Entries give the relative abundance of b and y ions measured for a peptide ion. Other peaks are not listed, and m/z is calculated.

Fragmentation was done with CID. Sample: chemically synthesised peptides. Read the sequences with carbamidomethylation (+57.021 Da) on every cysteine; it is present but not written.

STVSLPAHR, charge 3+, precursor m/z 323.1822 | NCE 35
[390.23, 1000] y7²⁺
[340.70, 300] y6²⁺
[189.09, 275] b2
[240.64, 92] y4²⁺
[480.27, 56] y4
[297.18, 33] y5²⁺
[440.75, 32] y8²⁺
[312.18, 30] y2
[288.16, 29] b3
[175.12, 14] y1
[375.19, 10] b4
[383.21, 10] y3
[585.32, 7] b6
[397.21, 5] b8²⁺
[593.35, 4] y5
[488.27, 3] b5
[680.38, 1] y6
[192.11, 1] y3²⁺

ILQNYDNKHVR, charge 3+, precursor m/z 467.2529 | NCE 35
[587.29, 1000] y9²⁺
[643.83, 255] y10²⁺
[523.26, 203] y8²⁺
[227.18, 87] b2
[327.20, 66] y5²⁺
[411.25, 43] y3
[355.23, 18] b3
[384.71, 14] y6²⁺
[175.12, 13] y1
[274.19, 12] y2
[653.38, 12] y5
[747.37, 12] b6
[563.79, 10] b9²⁺
[613.32, 8] b10²⁺
[632.34, 5] b5
[206.13, 5] y3²⁺
[539.34, 4] y4
[768.41, 4] y6
[931.47, 3] y7
[270.17, 3] y4²⁺
[495.26, 1] b8²⁺
[861.41, 1] b7
[989.51, 1] b8
[1126.56, 1] b9
[1045.52, 1] y8
[469.28, 1] b4

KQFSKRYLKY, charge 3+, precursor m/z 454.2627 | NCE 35
[590.35, 1000] b9²⁺
[616.84, 891] y9²⁺
[388.23, 342] b6²⁺
[552.81, 331] y8²⁺
[526.31, 281] b8²⁺
[182.08, 281] y1
[310.18, 40] y2
[310.18, 40] b5²⁺
[371.72, 27] y5²⁺
[479.28, 22] y7²⁺
[423.26, 21] y3
[129.08, 21] b2²⁺
[586.32, 21] y4
[404.23, 18] b3
[257.16, 12] b2
[742.42, 11] y5
[619.36, 9] b5
[469.76, 8] b7²⁺
[212.13, 8] y3²⁺
[491.26, 8] b4
[1051.60, 6] b8
[957.55, 3] y7
[775.46, 1] b6
[246.13, 1] b4²⁺

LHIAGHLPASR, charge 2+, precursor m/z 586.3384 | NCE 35
[808.44, 1000] y8
[921.53, 850] y9
[251.15, 613] b2
[737.41, 607] y7
[364.23, 521] b3
[430.24, 474] y4
[529.80, 405] y10²⁺
[742.44, 367] b7
[680.38, 252] y6
[461.27, 216] y9²⁺
[543.32, 195] y5
[629.35, 152] b6
[435.27, 134] b4
[492.29, 129] b5
[369.21, 23] y7²⁺
[997.56, 19] b10
[404.72, 16] y8²⁺
[910.53, 14] b9
[333.19, 10] y3
[262.15, 9] y2
[839.49, 8] b8
[340.70, 8] y6²⁺
[175.12, 7] y1
[455.77, 5] b9²⁺
[499.28, 5] b10²⁺
[1058.59, 2] y10
[315.18, 2] b6²⁺
[420.25, 2] b8²⁺
[246.65, 2] b5²⁺
[272.17, 1] y5²⁺

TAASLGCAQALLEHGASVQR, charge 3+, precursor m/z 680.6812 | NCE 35
[798.90, 1000] y15²⁺
[934.48, 672] y18²⁺
[898.96, 536] y17²⁺
[770.39, 237] y14²⁺
[617.34, 191] y6
[444.25, 92] b5
[498.76, 69] y9²⁺
[690.37, 61] y13²⁺
[590.83, 38] y11²⁺
[654.85, 36] y12²⁺
[244.13, 34] b3
[331.16, 23] b4
[555.31, 22] y10²⁺
[1044.51, 17] b11
[501.27, 16] b6
[377.70, 16] y7²⁺
[661.30, 15] b7
[489.28, 15] y4
[560.32, 11] y5
[754.40, 11] y7
[883.44, 10] y8
[860.39, 8] b9
[732.33, 7] b8
[740.86, 6] b15²⁺
[712.35, 6] b14²⁺
[931.43, 6] b10
[442.22, 5] y8²⁺
[402.25, 5] y3
[245.14, 5] y4²⁺
[869.43, 4] b18²⁺
[996.52, 3] y9
[303.18, 3] y2
[1157.60, 3] b12
[1109.61, 2] y10
[309.17, 2] y6²⁺
[1180.64, 1] y11
[819.90, 1] b17²⁺
[1286.64, 1] b13
[201.63, 1] y3²⁺

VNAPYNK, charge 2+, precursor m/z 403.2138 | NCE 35
[592.31, 1000] y5
[521.27, 617] y4
[214.12, 527] b2
[285.16, 292] b3
[706.35, 181] y6
[424.22, 45] y3
[261.14, 41] y4²⁺
[261.16, 41] y2
[296.66, 39] y5²⁺
[353.68, 36] y6²⁺
[659.31, 25] b6
[147.11, 21] y1
[545.27, 15] b5
[382.21, 10] b4

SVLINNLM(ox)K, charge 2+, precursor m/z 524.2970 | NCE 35
[431.25, 1000] y7²⁺
[635.32, 572] y5
[861.49, 569] y7
[748.40, 438] y6
[300.19, 351] b3
[413.28, 192] b4
[187.11, 176] b2
[901.48, 116] b8
[294.15, 90] y2
[407.23, 64] y3
[754.45, 54] b7
[261.14, 43] y4²⁺
[641.36, 31] b6
[318.16, 6] y5²⁺
[960.55, 4] y8
[527.32, 1] b5

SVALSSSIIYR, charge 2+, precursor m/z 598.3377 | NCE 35
[825.45, 1000] y7
[1009.57, 530] y9
[338.18, 512] y2
[738.41, 491] y6
[451.27, 431] y3
[505.29, 349] y9²⁺
[258.14, 330] b3
[371.23, 297] b4
[858.49, 271] b9
[458.26, 264] b5
[651.38, 259] y5
[938.53, 221] y8
[564.35, 212] y4
[545.29, 147] b6
[187.11, 131] b2
[745.41, 129] b8
[1021.56, 89] b10
[632.33, 66] b7
[326.19, 57] y5²⁺
[175.12, 53] y1
[469.77, 41] y8²⁺
[413.23, 31] y7²⁺

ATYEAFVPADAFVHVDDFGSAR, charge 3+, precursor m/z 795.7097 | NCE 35
[925.45, 1000] y17²⁺
[851.91, 581] y16²⁺
[960.97, 455] y18²⁺
[782.37, 226] b7
[1025.49, 157] y19²⁺
[802.38, 147] y15²⁺
[1003.46, 107] y9
[536.24, 104] b5
[537.28, 99] y5
[683.30, 98] b6
[1107.02, 84] y20²⁺
[767.33, 76] y7
[866.40, 43] y8
[652.30, 41] y6
[1102.53, 37] y10
[465.20, 35] b4
[502.23, 35] y9²⁺
[660.82, 32] y12²⁺
[867.41, 24] b16²⁺
[718.33, 19] y13²⁺
[336.16, 13] b3
[1249.60, 11] y11
[625.30, 9] y11²⁺
[753.85, 8] y14²⁺
[1382.66, 8] b13
[760.36, 8] b14²⁺
[390.21, 7] y4
[333.19, 7] y3
[384.17, 6] y7²⁺
[1320.63, 5] y12
[1070.49, 3] b20²⁺
[809.90, 3] b15²⁺
[1603.75, 3] y15
[1136.53, 3] b11
[551.77, 3] y10²⁺
[1283.59, 3] b12
[1065.49, 2] b10
[246.16, 2] y2
[950.46, 1] b9
[1435.66, 1] y13

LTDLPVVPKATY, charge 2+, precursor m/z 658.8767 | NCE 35
[874.50, 1000] y8
[579.31, 348] y5
[443.25, 231] b4
[330.17, 220] b3
[738.44, 162] b7
[678.38, 76] y6
[568.34, 62] b11²⁺
[437.76, 54] y8²⁺
[1102.61, 51] y10
[639.37, 50] b6
[777.45, 35] y7
[1135.67, 34] b11
[1034.62, 31] b10
[987.59, 28] y9
[283.13, 18] y2
[540.30, 16] b5
[494.30, 13] y9²⁺
[215.14, 13] b2
[482.26, 8] y4
[482.30, 8] b9²⁺
[517.82, 7] b10²⁺
[835.49, 5] b8
[1203.66, 5] y11
[963.59, 4] b9
[602.33, 4] y11²⁺
[551.81, 3] y10²⁺
[354.17, 2] y3